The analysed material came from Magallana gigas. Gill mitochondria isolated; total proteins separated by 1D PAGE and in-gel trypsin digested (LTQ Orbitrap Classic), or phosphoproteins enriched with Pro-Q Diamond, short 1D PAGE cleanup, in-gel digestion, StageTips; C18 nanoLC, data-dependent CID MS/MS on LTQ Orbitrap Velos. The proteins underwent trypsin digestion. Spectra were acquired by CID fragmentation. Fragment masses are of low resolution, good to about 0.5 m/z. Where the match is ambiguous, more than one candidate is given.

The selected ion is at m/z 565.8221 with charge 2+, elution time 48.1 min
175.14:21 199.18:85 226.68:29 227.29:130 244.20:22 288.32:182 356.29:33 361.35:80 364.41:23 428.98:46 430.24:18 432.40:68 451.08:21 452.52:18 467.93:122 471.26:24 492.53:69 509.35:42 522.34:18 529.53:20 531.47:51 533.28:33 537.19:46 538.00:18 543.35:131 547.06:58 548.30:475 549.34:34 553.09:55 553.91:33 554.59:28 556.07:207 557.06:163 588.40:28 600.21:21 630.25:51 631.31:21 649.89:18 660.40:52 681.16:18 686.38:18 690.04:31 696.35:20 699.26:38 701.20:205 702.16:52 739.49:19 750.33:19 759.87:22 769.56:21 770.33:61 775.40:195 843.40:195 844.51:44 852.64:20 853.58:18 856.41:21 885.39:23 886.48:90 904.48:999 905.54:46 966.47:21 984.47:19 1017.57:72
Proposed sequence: ILEDEVATLK
Confidence: 99%
Precursor mass error: +5.8 ppm
Bond coverage: 7 of 9
Neutral mass: 1129.630 Da
Peaks accounted for: a2 = 199.18, b2 = 227.29, b3 = 356.29, y3 = 361.35, y4 = 432.40, b4 = 471.26, y9++ = 509.35, y5 = 531.47, b5 = 600.21, y6 = 660.40, b6 = 699.26, b7 = 770.33, y7 = 775.40, a8 = 843.40, y8-H2O = 886.48, y8 = 904.48, y8 M+1 = 905.54, b9-H2O = 966.47, y9 = 1017.57